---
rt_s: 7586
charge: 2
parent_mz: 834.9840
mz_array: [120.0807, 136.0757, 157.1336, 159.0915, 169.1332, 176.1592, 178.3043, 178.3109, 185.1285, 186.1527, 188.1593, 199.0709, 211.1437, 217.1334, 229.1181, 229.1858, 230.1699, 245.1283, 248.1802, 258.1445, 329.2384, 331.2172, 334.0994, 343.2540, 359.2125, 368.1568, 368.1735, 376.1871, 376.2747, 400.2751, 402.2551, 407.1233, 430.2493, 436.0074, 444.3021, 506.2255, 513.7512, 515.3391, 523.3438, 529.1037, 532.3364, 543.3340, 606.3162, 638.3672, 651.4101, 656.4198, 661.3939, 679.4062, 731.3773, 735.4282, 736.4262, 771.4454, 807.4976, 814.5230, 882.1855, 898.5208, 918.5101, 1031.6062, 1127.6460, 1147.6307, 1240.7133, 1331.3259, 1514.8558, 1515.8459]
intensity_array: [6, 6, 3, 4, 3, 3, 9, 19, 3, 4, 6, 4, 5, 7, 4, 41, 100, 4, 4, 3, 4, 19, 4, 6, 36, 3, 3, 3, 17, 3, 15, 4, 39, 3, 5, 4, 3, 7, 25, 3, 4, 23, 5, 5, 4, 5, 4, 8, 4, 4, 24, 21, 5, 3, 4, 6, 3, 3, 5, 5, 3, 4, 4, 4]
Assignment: (tmt)-EAILDFLDFK(tmt)
Match probability: 99%
Chemical formula: C74[13C]8H127N13[15N]2O21; Calculated monoisotopic mass: 1667.9540 Da; Matched intensity: 55%; Bonds covered: 9 of 9; Protein: Microsomal triglyceride transfer protein large subunit (Mttp, O08601); Residues: 373-382; Observed mass: 1667.953 Da; Cleavage: one end was not made by the enzyme; Stretches of unproven order: none
Identified fragments: tag ion = 230.1699 | b2 = 430.2493 | b1 = 359.2125 | y2 = 523.3438 | b3 = 543.3340 | b5 = 771.4454 | a1 = 331.2172 | y1 = 376.2747 | a2 = 402.2551 | a3 = 515.3391 | y5 = 898.5208 | imm(F) = 120.0807 | y3 = 638.3672 | b4 = 656.4198 | internal-LDF = 376.1871 | b7 = 1031.6062 | b6 = 918.5101

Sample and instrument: The sample under study is from Mus musculus. Peptides were produced with trypsin as the protease. The measurements used Orbitrap Fusion Lumos as the mass spectrometer and HCD for fragmentation.